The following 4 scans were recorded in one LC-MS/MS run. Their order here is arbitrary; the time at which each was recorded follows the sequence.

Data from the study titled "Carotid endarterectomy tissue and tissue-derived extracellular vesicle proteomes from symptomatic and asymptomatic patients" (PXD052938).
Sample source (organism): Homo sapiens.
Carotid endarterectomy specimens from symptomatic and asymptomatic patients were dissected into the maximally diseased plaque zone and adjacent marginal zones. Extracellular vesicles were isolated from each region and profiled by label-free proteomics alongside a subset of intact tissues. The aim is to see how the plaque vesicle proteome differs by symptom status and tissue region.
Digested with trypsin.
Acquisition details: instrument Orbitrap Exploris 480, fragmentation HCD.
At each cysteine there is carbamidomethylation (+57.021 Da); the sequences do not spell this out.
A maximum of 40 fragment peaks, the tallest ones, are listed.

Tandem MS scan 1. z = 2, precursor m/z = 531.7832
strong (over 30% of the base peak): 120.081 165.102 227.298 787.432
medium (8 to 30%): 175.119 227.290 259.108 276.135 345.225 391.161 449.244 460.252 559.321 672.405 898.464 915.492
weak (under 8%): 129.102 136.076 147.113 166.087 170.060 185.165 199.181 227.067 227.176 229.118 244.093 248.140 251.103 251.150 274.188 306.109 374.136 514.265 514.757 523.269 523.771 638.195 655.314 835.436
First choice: FQDLVDAVR
Est. probability: 99%
Fragment annotation:
  175.119 y1 +R
  274.188 y2 +V
  345.225 y3 +A
  460.252 y4 +D
  559.321 y5 +V
  672.405 y6 +L
  787.432 y7 +D
  915.492 y8 +Q
  276.135 b2 +FQ
  391.161 b3 +D
  898.464 y8-NH3
  449.244 y8-H2O++
  259.108 b2-NH3
  374.136 b3-NH3
  248.140 a2
  523.269 prec-NH3++
  229.118 int(DL)
  244.093 int(QD)
  120.081 imm F
  523.771 prec-NH3++ 13C
Elution time: 43.5 minutes

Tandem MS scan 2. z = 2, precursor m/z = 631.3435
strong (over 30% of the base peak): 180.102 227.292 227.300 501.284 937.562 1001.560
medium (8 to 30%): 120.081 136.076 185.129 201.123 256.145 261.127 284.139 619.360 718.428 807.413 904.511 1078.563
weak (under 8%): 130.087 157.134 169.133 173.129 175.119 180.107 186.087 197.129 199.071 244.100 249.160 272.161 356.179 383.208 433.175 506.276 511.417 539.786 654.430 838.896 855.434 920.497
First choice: LM[Oxidation]PWVLAM[Oxidation]IR
Est. probability: 99%
Fragment annotation:
  175.119 y1 +R
  506.276 y4 +AM[Oxidation]I
  619.360 y5 +L
  718.428 y6 +V
  904.511 y7 +W
  1001.560 y8 +P
  501.284 y8++
  261.127 b2 +LM[Oxidation]
  654.430 y6-CH4SO
  937.562 y8-CH4SO
  197.129 b2-CH4SO
  383.208 int(PWV)
Elution time: 62.8 minutes

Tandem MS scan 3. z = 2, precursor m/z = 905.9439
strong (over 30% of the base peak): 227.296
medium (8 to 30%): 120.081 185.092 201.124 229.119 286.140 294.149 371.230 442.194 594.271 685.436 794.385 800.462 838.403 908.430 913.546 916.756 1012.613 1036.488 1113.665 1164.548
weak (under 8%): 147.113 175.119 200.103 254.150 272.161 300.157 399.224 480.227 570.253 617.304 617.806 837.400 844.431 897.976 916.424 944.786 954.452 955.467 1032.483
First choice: VEGLTFQQNSLNWM[Oxidation]K
Est. probability: 99%
Fragment annotation:
  147.113 y1 +K
  294.149 y2 +M[Oxidation]
  480.227 y3 +W
  594.271 y4 +N
  794.385 y6 +SL
  908.430 y7 +N
  1036.488 y8 +Q
  1164.548 y9 +Q
  229.119 b2 +VE
  286.140 b3 +G
  399.224 b4 +L
  844.431 y7-CH4SO
  201.124 a2
  371.230 a4
  254.150 int(GLT-H2O)
  272.161 int(GLT)
  300.157 int(EGL)
  120.081 imm F
Probable second peptide in the scan: SPEQQETVLDGNLIIR, 2+, precursor 906.48. Ions: y1 175.119, b2 185.092, b4 442.194, b5 570.253, y6 685.436, y7 800.462, y8 913.546, y9 1012.613, y10 1113.665
Elution time: 56.2 minutes

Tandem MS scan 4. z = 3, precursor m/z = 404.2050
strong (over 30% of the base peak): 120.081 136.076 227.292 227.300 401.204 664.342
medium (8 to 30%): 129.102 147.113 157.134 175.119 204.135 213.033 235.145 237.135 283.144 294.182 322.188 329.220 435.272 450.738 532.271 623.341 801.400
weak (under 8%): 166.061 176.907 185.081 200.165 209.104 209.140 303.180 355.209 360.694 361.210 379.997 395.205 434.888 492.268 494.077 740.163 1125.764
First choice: FYVHNDIFR
Est. probability: 99%
Fragment annotation:
  175.119 y1 +R
  322.188 y2 +F
  435.272 y3 +I
  664.342 y5 +ND
  801.400 y6 +H
  401.204 y6++
  450.738 y7++ +V
  532.271 y8++ +Y
  283.144 a2
  209.140 int(VH-CO)
  237.135 int(VH)
  120.081 imm F
  136.076 imm Y
Elution time: 38.8 minutes